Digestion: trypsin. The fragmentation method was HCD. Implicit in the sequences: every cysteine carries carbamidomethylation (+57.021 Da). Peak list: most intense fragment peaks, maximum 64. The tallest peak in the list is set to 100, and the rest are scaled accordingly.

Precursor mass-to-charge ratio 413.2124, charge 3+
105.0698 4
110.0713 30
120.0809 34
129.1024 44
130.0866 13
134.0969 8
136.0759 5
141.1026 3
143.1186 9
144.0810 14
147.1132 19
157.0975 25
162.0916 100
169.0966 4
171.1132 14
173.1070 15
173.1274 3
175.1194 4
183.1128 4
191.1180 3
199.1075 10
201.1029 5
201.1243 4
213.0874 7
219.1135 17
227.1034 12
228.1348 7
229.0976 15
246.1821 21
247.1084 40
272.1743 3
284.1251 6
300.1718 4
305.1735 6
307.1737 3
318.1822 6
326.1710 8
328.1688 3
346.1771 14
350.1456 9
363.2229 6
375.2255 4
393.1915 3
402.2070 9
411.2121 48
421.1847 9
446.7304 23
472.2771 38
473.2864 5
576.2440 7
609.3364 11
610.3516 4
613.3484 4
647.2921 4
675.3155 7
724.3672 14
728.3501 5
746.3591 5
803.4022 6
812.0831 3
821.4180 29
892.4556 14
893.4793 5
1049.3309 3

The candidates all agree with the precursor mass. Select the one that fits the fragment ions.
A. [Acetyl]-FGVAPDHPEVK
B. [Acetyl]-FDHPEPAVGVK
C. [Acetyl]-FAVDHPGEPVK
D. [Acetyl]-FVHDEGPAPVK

Chosen: A ([Acetyl]-FGVAPDHPEVK). b and y ions matched: 13 for A, 2 for B, 3 for C and 2 for D.

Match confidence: 0.99
Explained peaks:
162.0916 a1
411.2121 y7²⁺
129.1024 y1-H2O
247.1084 b2
472.2771 y4
120.0809 Imm-F
110.0713 Imm-H
821.4180 y7
157.0975 int. GV
446.7304 y8²⁺
246.1821 y2
147.1132 y1
219.1135 a2
229.0976 b2-H2O
171.1132 int. VA
892.4556 y8
724.3672 y6
346.1771 b3
130.0866 y1-NH3
227.1034 int. PE
609.3364 y5
199.1075 int. PE-CO
421.1847 int. APDH
350.1456 int. PDH
402.2070 y7-H2O²⁺
143.1186 int. VA-CO
326.1710 int. PEV
675.3155 int. PDHPEV
576.2440 int. PDHPE
228.1348 int. GVA
213.0874 int. PD
284.1251 int. APD
318.1822 a3
305.1735 y5²⁺
803.4022 y7-H2O
169.0966 int. AP
375.2255 y3
141.1026 int. AP-CO
328.1688 b3-H2O